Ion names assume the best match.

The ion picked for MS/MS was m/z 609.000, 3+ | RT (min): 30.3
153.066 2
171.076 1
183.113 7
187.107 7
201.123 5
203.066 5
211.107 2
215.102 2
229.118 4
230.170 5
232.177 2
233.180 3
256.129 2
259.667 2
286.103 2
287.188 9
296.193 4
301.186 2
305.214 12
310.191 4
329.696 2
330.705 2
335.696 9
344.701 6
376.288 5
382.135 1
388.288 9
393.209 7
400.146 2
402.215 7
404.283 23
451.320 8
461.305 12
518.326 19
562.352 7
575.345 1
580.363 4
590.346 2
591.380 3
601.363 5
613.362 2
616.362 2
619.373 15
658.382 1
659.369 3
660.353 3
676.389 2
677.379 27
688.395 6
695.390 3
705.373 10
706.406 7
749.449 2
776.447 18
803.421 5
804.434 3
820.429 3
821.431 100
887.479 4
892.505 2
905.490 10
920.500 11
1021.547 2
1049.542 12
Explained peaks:
187.107  DV-CO internal
201.123  VE-CO internal
203.066  SD internal
211.107  VE-H2O internal
215.102  DV internal
229.118  VE internal
305.214  intact tag
376.288  a_1
404.283  b_1
451.320  y_1
461.305  b_2
518.326  b_3
562.352  y_2-H2O
580.363  y_2
591.380  a_4
601.363  b_4-H2O
619.373  b_4
659.369  y_3-H2O
660.353  y_3-NH3
677.379  y_3
688.395  b_5-H2O
706.406  b_5
776.447  y_4
803.421  b_6-H2O
821.431  b_6
887.479  y_5-H2O
892.505  a_7
905.490  y_5
920.500  b_7
1021.547  a_8
1049.542  b_8
Call: [TMTpro]-VGGTSDVEVN[Ammonia-loss]EK[TMTpro]
Estimated confidence: moderate, 75%
Alternatives: other (very low, 25%)

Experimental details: Organism: Homo sapiens. The sample: material: cells. Cleaved with trypsin. Ion dissociation was performed by HCD.